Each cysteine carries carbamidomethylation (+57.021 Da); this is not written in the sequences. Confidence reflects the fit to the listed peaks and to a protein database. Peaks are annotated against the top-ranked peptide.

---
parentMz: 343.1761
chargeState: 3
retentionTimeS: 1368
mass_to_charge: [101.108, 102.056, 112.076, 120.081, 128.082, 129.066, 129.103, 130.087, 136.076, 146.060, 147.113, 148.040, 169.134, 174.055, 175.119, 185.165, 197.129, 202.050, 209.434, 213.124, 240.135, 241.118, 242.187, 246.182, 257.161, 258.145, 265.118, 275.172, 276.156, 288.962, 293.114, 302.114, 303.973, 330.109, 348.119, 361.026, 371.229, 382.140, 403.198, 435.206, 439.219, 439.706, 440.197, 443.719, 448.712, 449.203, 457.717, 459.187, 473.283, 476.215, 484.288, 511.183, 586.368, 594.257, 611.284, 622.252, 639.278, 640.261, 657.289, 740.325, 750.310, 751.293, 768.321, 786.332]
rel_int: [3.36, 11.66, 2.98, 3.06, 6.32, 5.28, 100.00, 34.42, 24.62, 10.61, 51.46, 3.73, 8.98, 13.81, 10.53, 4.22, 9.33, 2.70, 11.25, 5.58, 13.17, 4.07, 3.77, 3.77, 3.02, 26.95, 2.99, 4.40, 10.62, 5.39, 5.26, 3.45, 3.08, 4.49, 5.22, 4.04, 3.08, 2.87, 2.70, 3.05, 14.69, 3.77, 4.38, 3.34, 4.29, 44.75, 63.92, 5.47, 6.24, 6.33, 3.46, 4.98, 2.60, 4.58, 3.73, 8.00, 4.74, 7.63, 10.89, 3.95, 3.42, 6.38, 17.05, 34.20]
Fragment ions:
mz,ion
147.113,y(1)
276.156,y(2)
439.219,y(3)
657.289,y(4)
786.332,y(5)
457.717,y(6)++
242.187,b(2)
371.229,b(3)
129.103,y(1)-H2O
130.087,y(1)-NH3
258.145,y(2)-H2O
639.278,y(4)-H2O
640.261,y(4)-NH3
768.321,y(5)-H2O
448.712,y(6)-H2O++
449.203,y(6)-NH3++
265.118,int(YE-CO)
293.114,int(YE)
330.109,int(EW[Dioxidation]-H2O)
348.119,int(EW[Dioxidation])
382.140,int(W[Dioxidation]Y)
476.215,int(KEW[Dioxidation])
511.183,int(EW[Dioxidation]Y)
101.108,imm(K)
102.056,imm(E)
136.076,imm(Y)
Candidate: IKEW[Dioxidation]YEK
Confidence in the match: 90%
Could also be: none found
Modifications: dioxidation on W4; Formula: C48H70N10O15; Calculated mass: 1026.5022 Da; Matched intensity: 71%; Bonds covered: 6 of 6; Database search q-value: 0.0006; Observed mass: 1026.506 Da

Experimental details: The sample analysed here came from Mus musculus. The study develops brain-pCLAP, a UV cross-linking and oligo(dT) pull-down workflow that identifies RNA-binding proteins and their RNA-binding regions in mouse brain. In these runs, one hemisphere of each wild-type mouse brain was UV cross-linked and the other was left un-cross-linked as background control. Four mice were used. The digesting enzyme was trypsin. The data were collected using HCD fragmentation.